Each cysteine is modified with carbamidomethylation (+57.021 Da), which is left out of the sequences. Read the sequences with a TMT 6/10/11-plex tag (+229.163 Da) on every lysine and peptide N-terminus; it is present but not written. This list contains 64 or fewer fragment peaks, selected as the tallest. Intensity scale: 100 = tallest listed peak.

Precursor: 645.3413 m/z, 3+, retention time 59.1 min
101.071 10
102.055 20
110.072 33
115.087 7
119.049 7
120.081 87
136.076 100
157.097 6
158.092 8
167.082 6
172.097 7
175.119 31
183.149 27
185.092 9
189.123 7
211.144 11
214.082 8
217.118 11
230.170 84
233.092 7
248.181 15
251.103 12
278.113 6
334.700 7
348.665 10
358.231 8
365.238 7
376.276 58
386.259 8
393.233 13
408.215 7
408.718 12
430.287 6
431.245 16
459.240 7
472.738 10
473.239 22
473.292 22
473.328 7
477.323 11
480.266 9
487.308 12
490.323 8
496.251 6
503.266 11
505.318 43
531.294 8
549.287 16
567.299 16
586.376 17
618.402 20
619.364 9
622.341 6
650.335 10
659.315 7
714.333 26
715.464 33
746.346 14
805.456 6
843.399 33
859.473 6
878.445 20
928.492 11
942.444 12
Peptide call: YSSM(+15.99)IDYNPLEK (confidence 90%)
Modifications: oxidation on M4 | Theoretical neutral mass: 1932.9909 Da | Matched intensity: 43% | Bonds covered: 9 of 11 | Protein: Myocilin (MYOC, Q99972) | Residues: 473-484 | Species: Homo sapiens | Order taken from the database: I5-D6, Y7-N8
Peaks accounted for:
  102.055 immonium E
  136.076 immonium Y
  230.170 tag ion
  358.231 y4++
  365.238 a1
  376.276 y1
  393.233 b1
  480.266 b2
  487.308 y2-H2O
  505.318 y2
  549.287 b3-H2O
  567.299 b3
  618.402 y3
  650.335 b4-CH4SO
  714.333 b4
  878.445 b6-CH4SO
  942.444 b6

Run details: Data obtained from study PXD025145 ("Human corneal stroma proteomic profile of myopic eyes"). Species sampled: Homo sapiens. Sample details: run type: fraction series; material: corneal stroma tissue (surgical lenticule); clinical group: myopia; tmt channels: low myopia (3 pools) and high myopia (3 pools); fraction: fraction 8. Cleavage enzyme: trypsin. The peptide ions were fragmented by HCD; the mass spectrometer was Q Exactive.